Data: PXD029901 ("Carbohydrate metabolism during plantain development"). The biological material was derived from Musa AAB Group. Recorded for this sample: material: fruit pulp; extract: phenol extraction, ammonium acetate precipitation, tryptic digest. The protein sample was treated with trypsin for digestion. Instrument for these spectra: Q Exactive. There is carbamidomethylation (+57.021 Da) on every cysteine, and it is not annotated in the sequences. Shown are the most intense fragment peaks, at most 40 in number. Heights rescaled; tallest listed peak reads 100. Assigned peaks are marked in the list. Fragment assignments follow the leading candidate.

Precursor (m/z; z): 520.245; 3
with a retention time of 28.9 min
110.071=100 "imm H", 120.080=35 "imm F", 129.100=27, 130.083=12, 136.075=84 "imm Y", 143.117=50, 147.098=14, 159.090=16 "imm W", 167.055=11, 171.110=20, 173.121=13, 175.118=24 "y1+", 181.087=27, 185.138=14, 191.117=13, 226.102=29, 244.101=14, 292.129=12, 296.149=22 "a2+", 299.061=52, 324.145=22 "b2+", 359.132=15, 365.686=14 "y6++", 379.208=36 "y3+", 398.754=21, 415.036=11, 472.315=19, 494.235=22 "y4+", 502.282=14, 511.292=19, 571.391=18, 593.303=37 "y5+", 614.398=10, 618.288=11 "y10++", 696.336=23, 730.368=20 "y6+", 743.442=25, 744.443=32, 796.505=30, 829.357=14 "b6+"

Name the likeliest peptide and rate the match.
HWVNEYHVDGFR
Certainty: 99%
Also possible: nothing close

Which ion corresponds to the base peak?
The signal at m/z 110.071 corresponds to imm H, namely the immonium ion of histidine.

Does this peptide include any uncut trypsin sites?
Missed sites: 0.